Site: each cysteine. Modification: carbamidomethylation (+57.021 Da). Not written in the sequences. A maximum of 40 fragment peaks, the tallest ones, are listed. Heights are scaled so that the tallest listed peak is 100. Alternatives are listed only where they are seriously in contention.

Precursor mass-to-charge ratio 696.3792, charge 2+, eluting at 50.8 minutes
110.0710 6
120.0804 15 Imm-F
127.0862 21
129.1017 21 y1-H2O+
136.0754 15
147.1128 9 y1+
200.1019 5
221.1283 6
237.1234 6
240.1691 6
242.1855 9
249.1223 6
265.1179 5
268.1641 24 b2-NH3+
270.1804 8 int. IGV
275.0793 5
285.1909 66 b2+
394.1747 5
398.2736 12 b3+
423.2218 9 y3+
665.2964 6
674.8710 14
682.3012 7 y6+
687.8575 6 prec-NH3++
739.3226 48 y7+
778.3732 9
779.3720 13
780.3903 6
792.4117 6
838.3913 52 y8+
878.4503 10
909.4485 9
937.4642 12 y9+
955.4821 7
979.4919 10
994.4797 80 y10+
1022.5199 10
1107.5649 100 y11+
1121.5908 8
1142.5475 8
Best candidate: IK[+43.0058]IGVVGGSDFEK - fairly confident
PTMs: carbamylation on K2 | Elemental formula: C62H102N16O20 | Protein: Phosphomannomutase 2 (PMM2, O15305) | Residues: 39-51 | Neutral mass: 1390.744 Da

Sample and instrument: The analysed material came from Homo sapiens. Sample conditions: material: colon biopsy tissue; clinical group: severe ulcerative colitis; treatment: none (no infliximab history). The sample was digested using trypsin. Acquisition details: instrument Orbitrap Exploris 480, fragmentation HCD.